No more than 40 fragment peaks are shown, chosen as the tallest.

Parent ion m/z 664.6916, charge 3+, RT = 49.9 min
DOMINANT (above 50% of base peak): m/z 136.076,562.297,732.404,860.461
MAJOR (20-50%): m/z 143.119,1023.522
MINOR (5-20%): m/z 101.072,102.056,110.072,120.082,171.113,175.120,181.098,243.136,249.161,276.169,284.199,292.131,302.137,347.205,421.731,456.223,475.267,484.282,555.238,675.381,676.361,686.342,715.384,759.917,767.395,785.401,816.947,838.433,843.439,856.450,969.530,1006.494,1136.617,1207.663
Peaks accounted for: 175.120 is y1 +R | 276.169 is y2 +T | 347.205 is y3 +A | 475.267 is y4 +Q | 562.297 is y5 +S | 675.381 is y6 +I | 732.404 is y7 +G | 860.461 is y8 +Q | 1023.522 is y9 +Y | 1136.617 is y10 +L | 1207.663 is y11 +A | 171.113 is b2 +GL | 284.199 is b3 +L | 484.282 is b5 +EA | 785.401 is b8 +TEA | 856.450 is b9 +A | 969.530 is b10 +L | 715.384 is y7-NH3 | 843.439 is y8-NH3 | 421.731 is y8-H2O 2+ | 1006.494 is y9-NH3 | 767.395 is b8-H2O | 838.433 is b9-H2O | 143.119 is a2 | 243.136 is internal LE | 292.131 is internal YQ | 302.137 is internal EAT | 101.072 is imm(Q) | 102.056 is imm(E) | 136.076 is imm(Y)
Best hit: GLLEATEAALYQGISQATR
Confidence: 99%
Mods: none | Mass error: +10.3 ppm | Bonds covered: 14 of 18 | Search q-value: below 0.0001 | Protein match: Methionine aminopeptidase (map, A0A8S0VVW3) | Protein's organism: Acididesulfobacillus acetoxydans | Stretches of unproven order: G1-L2, E4-A5, T6-A8

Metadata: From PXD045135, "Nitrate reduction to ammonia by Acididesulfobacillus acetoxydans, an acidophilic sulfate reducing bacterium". Sample organism: Acididesulfobacillus acetoxydans. Sample details: strain: DSM 29876; material: cells; medium: anoxic basal medium with glycerol and yeast extract; time: mid-exponential phase; treatment: nitrate as electron acceptor (20 mM nitrate). Cleavage enzyme: trypsin. The mass spectrometer used was Orbitrap Exploris 480, with HCD as the fragmentation method.